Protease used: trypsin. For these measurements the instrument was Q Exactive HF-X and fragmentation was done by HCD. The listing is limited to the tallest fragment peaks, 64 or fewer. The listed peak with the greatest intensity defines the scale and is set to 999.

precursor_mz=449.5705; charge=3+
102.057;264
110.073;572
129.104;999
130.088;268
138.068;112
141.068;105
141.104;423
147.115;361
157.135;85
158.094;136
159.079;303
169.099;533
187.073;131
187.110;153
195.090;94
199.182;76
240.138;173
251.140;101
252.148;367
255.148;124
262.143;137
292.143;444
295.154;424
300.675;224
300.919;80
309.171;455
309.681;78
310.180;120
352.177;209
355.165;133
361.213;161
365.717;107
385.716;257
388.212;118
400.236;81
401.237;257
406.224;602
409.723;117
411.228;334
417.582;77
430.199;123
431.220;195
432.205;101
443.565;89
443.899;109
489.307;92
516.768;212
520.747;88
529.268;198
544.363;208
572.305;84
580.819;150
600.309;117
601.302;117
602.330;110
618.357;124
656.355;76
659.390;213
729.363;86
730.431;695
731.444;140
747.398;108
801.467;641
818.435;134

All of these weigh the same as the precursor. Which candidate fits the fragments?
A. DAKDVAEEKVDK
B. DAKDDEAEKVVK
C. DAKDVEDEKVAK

Chosen: A (DAKDVAEEKVDK). How many b and y ions match? 15 for A, 5 for B and 8 for C.

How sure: 99%
Matched peaks: 147.115 = y1 +K | 262.143 = y2 +D | 361.213 = y3 +V | 489.307 = y4 +K | 618.357 = y5 +E | 309.681 = y5 2+ | 747.398 = y6 +E | 818.435 = y7 +A | 409.723 = y7 2+ | 516.768 = y9 2+ +DV | 580.819 = y10 2+ +K | 411.228 = y11 3+ +A | 187.073 = b2 +DA | 430.199 = b4 +KD | 529.268 = b5 +V | 600.309 = b6 +A | 129.104 = y1-H2O | 130.088 = y1-NH3 | 300.675 = y5-H2O 2+ | 572.305 = y10-NH3 2+ | 292.143 = b6-NH3 2+ | 159.079 = a2 | 443.565 = p-H2O 3+ | 443.899 = p-NH3 3+ | 102.057 = E immonium